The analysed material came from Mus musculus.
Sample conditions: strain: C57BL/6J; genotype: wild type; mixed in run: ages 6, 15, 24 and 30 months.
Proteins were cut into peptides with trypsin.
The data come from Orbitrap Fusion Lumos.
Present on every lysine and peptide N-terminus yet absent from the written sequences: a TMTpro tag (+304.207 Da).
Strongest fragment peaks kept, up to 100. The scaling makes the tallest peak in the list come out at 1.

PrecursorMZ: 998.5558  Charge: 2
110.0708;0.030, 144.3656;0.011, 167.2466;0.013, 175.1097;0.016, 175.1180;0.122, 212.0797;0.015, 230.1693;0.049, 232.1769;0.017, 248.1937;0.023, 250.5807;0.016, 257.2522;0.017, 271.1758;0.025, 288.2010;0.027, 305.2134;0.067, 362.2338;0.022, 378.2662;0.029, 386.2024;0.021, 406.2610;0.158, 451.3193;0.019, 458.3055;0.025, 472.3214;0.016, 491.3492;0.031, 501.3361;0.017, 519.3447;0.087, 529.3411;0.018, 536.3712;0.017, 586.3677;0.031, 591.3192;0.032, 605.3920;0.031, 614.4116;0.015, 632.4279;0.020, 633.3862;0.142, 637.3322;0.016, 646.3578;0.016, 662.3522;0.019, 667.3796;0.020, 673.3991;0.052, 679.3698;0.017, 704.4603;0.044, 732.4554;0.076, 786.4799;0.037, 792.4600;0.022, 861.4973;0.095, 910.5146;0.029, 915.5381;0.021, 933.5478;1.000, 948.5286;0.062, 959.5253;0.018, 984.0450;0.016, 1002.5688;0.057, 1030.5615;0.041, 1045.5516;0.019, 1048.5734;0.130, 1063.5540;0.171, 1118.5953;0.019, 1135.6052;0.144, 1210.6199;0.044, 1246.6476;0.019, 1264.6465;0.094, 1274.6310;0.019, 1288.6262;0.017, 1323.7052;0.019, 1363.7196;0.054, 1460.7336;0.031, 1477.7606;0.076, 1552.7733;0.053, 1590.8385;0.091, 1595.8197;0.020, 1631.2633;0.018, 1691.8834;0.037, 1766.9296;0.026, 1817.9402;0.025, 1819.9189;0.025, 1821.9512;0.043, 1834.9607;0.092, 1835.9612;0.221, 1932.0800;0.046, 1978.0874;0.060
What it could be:
#1 TLNVESN[Deamidated]FISGAGILR (0.99)
Formula: C82[13C]7H147N21[15N]2O28
Calculated monoisotopic mass: 1995.0961 Da
Precursor mass error: +0.5 ppm
Share of listed intensity explained: 72%
Backbone bonds with an ion: 15 of 15
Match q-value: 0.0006
Organism: Mus musculus
Residues the ladder does not order: none
Peaks accounted for:
| m/z | ion |
|---|---|
| 175.1180 | y1 |
| 271.1758 | y2-NH3 |
| 288.2010 | y2 |
| 305.2134 | tag ion |
| 378.2662 | a1 |
| 406.2610 | b1 |
| 458.3055 | y4 |
| 491.3492 | a2 |
| 501.3361 | b2-H2O |
| 519.3447 | b2 |
| 529.3411 | y5 |
| 586.3677 | y6 |
| 605.3920 | a3 |
| 633.3862 | b3 |
| 673.3991 | y7 |
| 704.4603 | a4 |
| 732.4554 | b4 |
| 786.4799 | y8 |
| 861.4973 | b5 |
| 915.5381 | y9-H2O |
| 933.5478 | y9 |
| 948.5286 | b6 |
| 1030.5615 | y10-H2O |
| 1045.5516 | b7-H2O |
| 1048.5734 | y10 |
| 1063.5540 | b7 |
| 1135.6052 | y11 |
| 1210.6199 | b8 |
| 1246.6476 | y12-H2O |
| 1264.6465 | y12 |
| 1323.7052 | b9 |
| 1363.7196 | y13 |
| 1460.7336 | y14-NH3 |
| 1477.7606 | y14 |
| 1590.8385 | y15 |
| 1595.8197 | b13 |
| 1691.8834 | b14-NH3 |